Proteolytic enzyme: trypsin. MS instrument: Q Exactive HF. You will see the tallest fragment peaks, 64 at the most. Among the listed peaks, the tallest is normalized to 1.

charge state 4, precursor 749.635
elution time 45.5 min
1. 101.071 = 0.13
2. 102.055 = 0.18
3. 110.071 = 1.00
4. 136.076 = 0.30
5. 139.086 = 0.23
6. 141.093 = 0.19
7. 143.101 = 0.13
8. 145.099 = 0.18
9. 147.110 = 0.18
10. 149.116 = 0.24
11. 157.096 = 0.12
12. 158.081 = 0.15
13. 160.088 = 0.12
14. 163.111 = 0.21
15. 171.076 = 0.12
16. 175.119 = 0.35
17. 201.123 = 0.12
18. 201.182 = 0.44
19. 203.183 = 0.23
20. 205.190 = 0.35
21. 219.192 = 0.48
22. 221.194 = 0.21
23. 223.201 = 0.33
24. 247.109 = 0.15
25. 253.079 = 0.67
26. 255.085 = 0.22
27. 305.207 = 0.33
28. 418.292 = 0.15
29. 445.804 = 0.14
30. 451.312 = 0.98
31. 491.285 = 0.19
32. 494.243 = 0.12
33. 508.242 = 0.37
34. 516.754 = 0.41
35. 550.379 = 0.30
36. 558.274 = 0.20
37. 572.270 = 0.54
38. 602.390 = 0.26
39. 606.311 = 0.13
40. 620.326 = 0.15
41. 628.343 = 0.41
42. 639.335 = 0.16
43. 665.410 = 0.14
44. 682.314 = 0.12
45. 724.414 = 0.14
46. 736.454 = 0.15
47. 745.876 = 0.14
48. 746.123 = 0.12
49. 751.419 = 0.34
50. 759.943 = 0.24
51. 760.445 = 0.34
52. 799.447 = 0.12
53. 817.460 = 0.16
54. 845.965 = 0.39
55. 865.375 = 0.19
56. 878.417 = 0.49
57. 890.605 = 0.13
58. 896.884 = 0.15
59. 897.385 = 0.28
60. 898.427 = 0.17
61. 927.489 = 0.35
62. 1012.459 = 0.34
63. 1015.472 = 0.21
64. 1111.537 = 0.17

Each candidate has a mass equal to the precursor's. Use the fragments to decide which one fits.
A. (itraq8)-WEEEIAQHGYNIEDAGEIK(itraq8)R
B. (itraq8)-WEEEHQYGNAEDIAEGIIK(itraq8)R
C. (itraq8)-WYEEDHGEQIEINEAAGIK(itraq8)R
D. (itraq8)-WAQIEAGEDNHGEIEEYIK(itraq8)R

Result: B, (itraq8)-WEEEHQYGNAEDIAEGIIK(itraq8)R.

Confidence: 0.99
Assigned peaks:
- 175.119: y1
- 890.605: y5
- 445.804: y5^2
- 602.390: y8^2
- 724.414: y10^2
- 759.943: y11^2
- 491.285: b1
- 620.326: b2
- 878.417: b4
- 1015.472: b5
- 508.242: b5^2
- 572.270: b6^2
- 682.314: b8^2
- 896.884: b12^2
- 751.419: y11-17^2
- 101.071: immonium Q
- 102.055: immonium E
- 110.071: immonium H
- 136.076: immonium Y
- 760.445: y11^2 M+1
- 897.385: b12^2 M+1